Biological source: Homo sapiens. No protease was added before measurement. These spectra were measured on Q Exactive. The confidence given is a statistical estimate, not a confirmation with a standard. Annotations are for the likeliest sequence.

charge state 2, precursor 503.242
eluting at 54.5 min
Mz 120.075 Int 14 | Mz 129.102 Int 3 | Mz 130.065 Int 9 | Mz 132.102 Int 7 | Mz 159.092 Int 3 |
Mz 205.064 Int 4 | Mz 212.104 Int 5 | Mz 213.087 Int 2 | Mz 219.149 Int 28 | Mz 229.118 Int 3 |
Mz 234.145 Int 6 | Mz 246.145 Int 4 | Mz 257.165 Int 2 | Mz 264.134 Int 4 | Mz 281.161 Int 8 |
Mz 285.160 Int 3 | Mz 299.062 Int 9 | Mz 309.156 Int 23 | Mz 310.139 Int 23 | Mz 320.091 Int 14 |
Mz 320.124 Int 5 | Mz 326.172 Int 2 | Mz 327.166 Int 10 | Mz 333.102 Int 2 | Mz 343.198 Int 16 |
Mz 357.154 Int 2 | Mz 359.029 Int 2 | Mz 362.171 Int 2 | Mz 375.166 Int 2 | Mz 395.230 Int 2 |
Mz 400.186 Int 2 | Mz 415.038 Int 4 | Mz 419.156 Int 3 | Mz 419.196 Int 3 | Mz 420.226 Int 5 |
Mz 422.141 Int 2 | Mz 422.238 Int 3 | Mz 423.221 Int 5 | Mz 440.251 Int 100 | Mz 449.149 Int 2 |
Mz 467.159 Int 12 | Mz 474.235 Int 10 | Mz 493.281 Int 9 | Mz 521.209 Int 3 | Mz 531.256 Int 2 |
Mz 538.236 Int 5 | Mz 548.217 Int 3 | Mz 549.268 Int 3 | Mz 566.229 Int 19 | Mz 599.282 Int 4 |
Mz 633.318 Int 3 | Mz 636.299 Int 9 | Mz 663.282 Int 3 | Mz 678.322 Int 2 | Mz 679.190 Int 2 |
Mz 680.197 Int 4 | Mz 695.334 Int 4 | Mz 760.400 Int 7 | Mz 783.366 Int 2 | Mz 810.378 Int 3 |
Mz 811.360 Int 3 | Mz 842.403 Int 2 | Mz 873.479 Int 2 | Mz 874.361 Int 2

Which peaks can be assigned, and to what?
132.102  y1 +L
246.145  y2 +N
343.198  y3 +P
440.251  y4 +P
362.171  b3 +VFD
419.196  b4 +G
566.229  b5 +M(ox)
663.282  b6 +P
229.118  y2-NH3
326.172  y3-NH3
422.238  y4-H2O
423.221  y4-NH3
695.334  y7-CH4SO
842.403  y8-CH4SO
548.217  b5-H2O
599.282  b6-CH4SO
810.378  b8-CH4SO
219.149  a2
538.236  a5
205.064  int. GM(ox)
212.104  int. PN
309.156  int. PPN
320.091  int. DGM(ox)
320.124  int. FDG
467.159  int. FDGM(ox)

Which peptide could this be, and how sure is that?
{"VFDGM(ox)PPNL": "very strong"}

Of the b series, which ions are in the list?
b3, b4, b5 and b6.